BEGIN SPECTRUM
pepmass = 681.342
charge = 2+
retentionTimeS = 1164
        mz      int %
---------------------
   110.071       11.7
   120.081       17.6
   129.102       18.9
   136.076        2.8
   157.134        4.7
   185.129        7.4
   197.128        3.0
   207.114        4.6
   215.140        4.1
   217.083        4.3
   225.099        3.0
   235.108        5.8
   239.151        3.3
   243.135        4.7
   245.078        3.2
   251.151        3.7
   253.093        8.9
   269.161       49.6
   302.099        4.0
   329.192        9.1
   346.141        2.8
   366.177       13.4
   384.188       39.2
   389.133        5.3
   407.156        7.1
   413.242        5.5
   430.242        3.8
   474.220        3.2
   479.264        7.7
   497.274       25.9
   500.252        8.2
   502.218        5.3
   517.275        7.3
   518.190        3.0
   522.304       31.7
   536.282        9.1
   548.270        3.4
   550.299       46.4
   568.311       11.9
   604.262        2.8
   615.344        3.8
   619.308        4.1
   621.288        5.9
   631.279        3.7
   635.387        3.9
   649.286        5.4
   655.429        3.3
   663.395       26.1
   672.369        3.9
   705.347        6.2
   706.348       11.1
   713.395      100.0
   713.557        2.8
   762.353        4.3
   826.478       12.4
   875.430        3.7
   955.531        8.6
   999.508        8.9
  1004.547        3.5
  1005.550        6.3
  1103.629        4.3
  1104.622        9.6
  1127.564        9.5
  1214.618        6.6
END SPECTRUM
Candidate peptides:
1. FSGDELPVSTPGR	almost certain, 99%
Formula: C59H92N16O21
Matched intensity: 34%
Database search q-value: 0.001
Peak assignments: 329.192 = y3+, 430.242 = y4+, 517.275 = y5+, 713.395 = y7+, 826.478 = y8+, 955.531 = y9+, 1127.564 = y11+, 1214.618 = y12+, 235.108 = b2+, 407.156 = b4+, 649.286 = b6+, 500.252 = y5-NH3+, 518.190 = b5-H2O+, 631.279 = b6-H2O+, 207.114 = a2+, 621.288 = a6+, 302.099 = int GDE, 389.133 = int SGDE, 120.081 = imm(F)

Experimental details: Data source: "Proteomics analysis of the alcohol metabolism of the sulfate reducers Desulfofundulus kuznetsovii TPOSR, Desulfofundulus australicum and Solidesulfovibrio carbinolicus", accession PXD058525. The sample: organism: Desulfofundulus kuznetsovii; strain: TPOSR; material: cells; genotype: wild type; treatment: electron donor: butanol; dose: 5 mM; medium: sulfate basal medium with cobalt and vitamin B12; time: mid-exponential phase; setting: 55 °C. The protease here was trypsin. How were the spectra acquired? On Orbitrap Exploris 480, using HCD.